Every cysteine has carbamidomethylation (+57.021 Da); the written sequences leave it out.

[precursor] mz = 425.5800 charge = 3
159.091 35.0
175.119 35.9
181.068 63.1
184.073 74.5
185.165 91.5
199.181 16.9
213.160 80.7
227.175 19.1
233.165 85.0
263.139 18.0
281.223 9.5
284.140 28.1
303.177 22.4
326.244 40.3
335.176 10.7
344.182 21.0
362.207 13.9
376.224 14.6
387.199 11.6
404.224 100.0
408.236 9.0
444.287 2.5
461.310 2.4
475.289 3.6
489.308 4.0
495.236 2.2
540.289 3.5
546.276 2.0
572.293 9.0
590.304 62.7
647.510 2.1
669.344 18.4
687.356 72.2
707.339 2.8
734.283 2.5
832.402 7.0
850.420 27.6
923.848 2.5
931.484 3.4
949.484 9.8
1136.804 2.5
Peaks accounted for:
| m/z | ion |
|---|---|
| 404.224 | y3 |
| 185.165 | a2 |
| 213.160 | b2 |
| 687.356 | y5 |
| 590.304 | y4 |
| 326.244 | b3 |
| 175.119 | y1 |
| 159.091 | W immonium |
| 284.140 | internal PW |
| 850.420 | y6 |
| 303.177 | y2 |
| 344.182 | y5²⁺ |
| 227.175 | internal LI |
| 669.344 | y5-H2O |
| 263.139 | internal VY |
| 199.181 | internal LI-CO |
| 376.224 | internal IVY |
| 387.199 | y3-NH3 |
| 335.176 | y5-H2O²⁺ |
| 949.484 | y7 |
| 572.293 | y4-H2O |
| 832.402 | y6-H2O |
| 489.308 | internal LIVY |
| 931.484 | y7-H2O |
Proposed peptide: VLIVYPWTQR
Confidence in the match: very high
PTMs: none; Elemental formula: C62H95N15O14; Error: -0.1 ppm; Cleavages seen: 8 of 9; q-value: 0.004; Order not shown by the fragments: V1-L2

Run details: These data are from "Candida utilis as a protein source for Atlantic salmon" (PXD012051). Taxonomy: Salmo salar. Plasma diluted to 40 µg protein, in-solution trypsin digestion, ZipTip C18 cleanup; nanoLC on 50 cm Acclaim PepMap C18 coupled to Q Exactive, DDA top-10 HCD, label-free MS1 quantification with MaxQuant. Sample conditions: material: blood plasma. Proteolysis: trypsin. Mass spectrometer: Q Exactive.